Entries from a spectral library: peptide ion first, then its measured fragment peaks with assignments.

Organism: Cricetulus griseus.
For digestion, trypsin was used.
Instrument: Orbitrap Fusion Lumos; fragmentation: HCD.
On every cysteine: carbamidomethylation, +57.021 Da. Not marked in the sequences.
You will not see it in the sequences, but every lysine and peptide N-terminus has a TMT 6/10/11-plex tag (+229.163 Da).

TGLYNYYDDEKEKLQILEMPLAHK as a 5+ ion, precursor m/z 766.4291
136.076 29 Imm-Y
183.149 13 internal-PL-CO
211.144 9 internal-PL
230.171 45 cleaved tag
248.181 7
257.171 53 y2++
282.182 6 internal-PLA
292.690 20 y3++
376.277 77 y1
397.759 20 y5++
501.325 24 b3
513.336 73 y2
584.373 59 y3
664.388 18 b4
697.457 18 y4
720.965 6
722.907 8
769.743 8 b13+++
778.431 32 b5
785.486 8
794.510 39 y5
804.439 8
807.438 11 b14+++
840.793 7
842.999 7
850.124 49 b15+++
860.981 6
878.488 9
887.819 36 b16+++
900.513 6
925.514 34 b17+++
941.495 14 b6
959.196 15
962.855 9
968.194 7
968.528 100 b18+++
982.045 7
1012.208 27 b19+++
1219.584 12 b8
1334.611 12 b9
Confidence: 99%

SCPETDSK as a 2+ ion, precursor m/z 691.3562
173.150 8
175.119 7
175.156 6
178.260 43
186.153 5
188.160 7
230.170 100 cleaved tag
248.181 16
289.208 13 a1
317.203 32 b1
376.277 20 y1
449.238 39 a2
463.308 91 y2
477.233 56 b2
534.345 10
566.366 33
566.399 24
578.335 16 y3
669.343 5
675.333 9 a4
679.383 25 y4
682.350 13 p-H2O++
703.328 17 b4
751.361 6
804.376 11 b5
808.425 7 y5
905.478 66 y6
919.403 57 b6
977.604 5
1006.435 7 b7
1024.444 11
1065.509 19 y7
1152.540 23
1206.573 8
1207.558 5
1209.568 12
1223.577 16
1224.581 61
1226.588 33
1227.585 73
Confidence: 99%

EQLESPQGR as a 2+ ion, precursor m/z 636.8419
158.092 12 y1-NH3
175.119 32 y1
178.260 87
226.119 27 internal-PQ
230.170 62 cleaved tag
248.181 25
283.140 7 internal-PQG
331.218 26 a1
359.213 38 b1
397.220 13
408.718 7
423.198 10
440.225 17 y4-NH3
457.251 25 y4
459.277 11 a2
487.272 42 b2
544.284 50 y5
572.360 13 a3
600.356 43 b3
621.835 13
627.838 15 p-H2O++
628.326 8 p-NH3++
673.326 16 y6
701.404 13 a4
729.398 89 b4
786.411 24 y7
788.435 14 a5
798.420 22 b5-H2O
816.430 79 b5
896.458 9 b6-NH3
897.443 8 y8-NH3
914.469 40 y8
1041.540 14 b7
1043.513 19
1100.537 10
1114.549 56
1115.732 10
1116.551 54
1117.745 10
1118.556 100
Confidence: 99%

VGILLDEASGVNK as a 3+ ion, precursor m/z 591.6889
120.081 16
136.076 12
178.260 19
229.118 14 internal-LD
230.170 89 cleaved tag
245.077 18 internal-DE
248.181 14
301.244 5 a1
329.239 10 b1
340.701 6
342.203 6 internal-LLD
343.255 6
367.271 23
376.276 67 y1
386.261 17 b2
463.308 5
471.349 13 a3
473.292 13 y2-NH3
490.319 86 y2
499.345 64 b3
532.366 6
573.357 8
574.340 15
579.416 7
584.434 8 a4
589.388 17 y3
612.429 100 b4
646.409 33 y4
725.513 35 b5
728.415 9
733.441 29 y5
804.478 6 y6
840.540 79 b6
941.587 7 a7
969.583 28 b7
1023.605 11
1024.606 17
1027.612 28
1040.620 6 b8
1184.672 6 b10
Confidence: 99%